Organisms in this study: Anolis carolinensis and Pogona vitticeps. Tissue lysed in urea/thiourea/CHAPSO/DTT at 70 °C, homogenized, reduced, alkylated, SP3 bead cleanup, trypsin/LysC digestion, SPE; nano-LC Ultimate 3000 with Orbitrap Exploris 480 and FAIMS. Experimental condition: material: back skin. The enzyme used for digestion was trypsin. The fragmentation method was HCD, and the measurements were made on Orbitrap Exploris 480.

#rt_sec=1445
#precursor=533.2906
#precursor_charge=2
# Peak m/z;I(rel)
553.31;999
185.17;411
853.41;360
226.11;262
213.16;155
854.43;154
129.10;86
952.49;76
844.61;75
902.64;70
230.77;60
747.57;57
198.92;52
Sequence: IVGQDPPSPR
P(correct): 0.90
Monoisotopic mass: 1064.5615 Da
Backbone bonds with an ion: 3 of 9
Taxon: Pogona vitticeps
Measured neutral mass: 1064.567 Da
Peak assignments:
m/z 553.31: y(5)
m/z 853.41: y(8)
m/z 952.49: y(9)
m/z 213.16: b(2)
m/z 185.17: a(2)